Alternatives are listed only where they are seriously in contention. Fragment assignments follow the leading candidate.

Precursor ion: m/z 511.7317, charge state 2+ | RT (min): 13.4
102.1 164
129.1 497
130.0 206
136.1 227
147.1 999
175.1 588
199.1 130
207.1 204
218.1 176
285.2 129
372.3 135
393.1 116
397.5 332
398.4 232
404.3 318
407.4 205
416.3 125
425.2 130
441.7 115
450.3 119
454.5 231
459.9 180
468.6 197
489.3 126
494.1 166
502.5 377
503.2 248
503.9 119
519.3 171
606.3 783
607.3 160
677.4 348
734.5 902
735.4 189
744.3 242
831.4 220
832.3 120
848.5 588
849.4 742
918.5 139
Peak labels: 129.1 y1-H2O | 147.1 a2 or y1 | 175.1 b2 | 218.1 y2 | 404.3 y3 | 502.5 prec-H2O++ | 519.3 y4 | 606.3 y5 | 607.3 y5 13C | 677.4 y6 | 734.5 y7 | 735.4 y7 13C | 831.4 y8-NH3 | 832.3 y8-NH3 13C | 848.5 y8 | 918.5 y9-NH3
Candidate peptides:
1. SSNGASDWAK	firm, 99%
Error: +2.3 ppm | Intensity explained: 58% | Bond coverage: 7 of 9 | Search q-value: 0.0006 | Protein: Endoglucanase F (celCCF, P37698) | Residues: 371-380 | Measured neutral mass: 1021.449 Da | Stretches of unproven order: A9-K10

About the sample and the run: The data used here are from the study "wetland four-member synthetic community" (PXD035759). The sample: organism: Ruminiclostridium cellulolyticum + Desulfovibrio vulgaris + Methanospirillum hungatei + Methanosaeta concilii; strain: H10 + Hildenborough + JF-1 + GP6; material: cells (quad-culture cell pellet); medium: modified VM medium with 10 g/L cellulose. The proteins underwent trypsin digestion. Fragmentation was carried out by HCD, with LTQ Orbitrap Elite as the instrument. The fragment scans are low resolution (about ±0.5 m/z).